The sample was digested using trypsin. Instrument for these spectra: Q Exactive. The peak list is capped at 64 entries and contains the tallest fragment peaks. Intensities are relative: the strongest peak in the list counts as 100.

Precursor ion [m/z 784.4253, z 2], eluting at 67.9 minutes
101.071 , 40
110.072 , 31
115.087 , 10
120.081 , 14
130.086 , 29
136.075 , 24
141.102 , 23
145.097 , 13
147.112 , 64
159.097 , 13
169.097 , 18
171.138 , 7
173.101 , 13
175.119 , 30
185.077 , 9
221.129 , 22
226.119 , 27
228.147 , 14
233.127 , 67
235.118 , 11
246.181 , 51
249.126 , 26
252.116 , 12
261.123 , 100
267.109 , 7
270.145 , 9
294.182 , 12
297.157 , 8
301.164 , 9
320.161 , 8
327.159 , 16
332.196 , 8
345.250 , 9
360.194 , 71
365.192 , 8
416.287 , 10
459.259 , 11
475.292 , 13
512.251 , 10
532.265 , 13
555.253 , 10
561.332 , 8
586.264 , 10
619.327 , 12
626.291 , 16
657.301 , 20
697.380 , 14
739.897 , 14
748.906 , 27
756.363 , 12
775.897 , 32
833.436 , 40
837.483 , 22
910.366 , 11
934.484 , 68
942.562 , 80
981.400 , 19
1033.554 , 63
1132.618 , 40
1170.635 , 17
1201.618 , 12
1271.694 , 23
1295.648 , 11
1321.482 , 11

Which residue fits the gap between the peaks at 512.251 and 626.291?
Gap: 114.040 | Match: asparagine (N) | Residue mass: 114.043

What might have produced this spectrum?
1. APQTNNPISASAAVVK	high, 99%

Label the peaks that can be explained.
* 147.112 = y_1
* 246.181 = y_2
* 345.250 = y_3
* 416.287 = y_4
* 942.562 = y_10
* 1271.694 = y_13
* 748.906 = y_15^2
* 169.097 = b_2
* 297.157 = b_3
* 512.251 = b_5
* 626.291 = b_6
* 130.086 = y_1-NH3
* 739.897 = y_15-H2O^2
* 141.102 = a_2
* 555.253 = PQTNN internal
* 101.071 = immonium Q
Apparently also in the isolation window: TFAEHAVEGDC[Methylthio]DVK [z=2] - b_2 249.126, b_3 320.161, b_5 586.264, b_6 657.301, b_7 756.363, y_8 910.366, y_9 981.400, b_12 1321.482